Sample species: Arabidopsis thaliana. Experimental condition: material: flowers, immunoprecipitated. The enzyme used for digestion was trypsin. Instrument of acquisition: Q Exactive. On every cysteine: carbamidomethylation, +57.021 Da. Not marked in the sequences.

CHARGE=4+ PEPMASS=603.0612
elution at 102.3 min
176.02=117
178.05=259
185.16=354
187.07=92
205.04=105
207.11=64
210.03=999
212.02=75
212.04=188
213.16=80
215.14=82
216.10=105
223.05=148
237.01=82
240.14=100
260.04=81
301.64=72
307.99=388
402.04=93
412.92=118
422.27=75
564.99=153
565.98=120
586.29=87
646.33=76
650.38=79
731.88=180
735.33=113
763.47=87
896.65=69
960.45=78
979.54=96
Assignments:
y3 +KFK: 422.27
y5 +VE: 650.38
y6 +L: 763.47
y8 +DT: 979.54
y13++: 731.88
b2 +LV: 213.16
a2: 185.16
Assignment: LVSQKFEDPAEGEDTLVEKFK, probable
Mods: none
Formula: C108H169N25O37
Error: +1.9 ppm
Bond coverage: 6 of 20
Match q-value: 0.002
Precursor neutral mass: 2408.216 Da
Order not shown by the fragments: L1-V2, S3-D8, P9-E13, D14-T15, V17-E18, K19-K21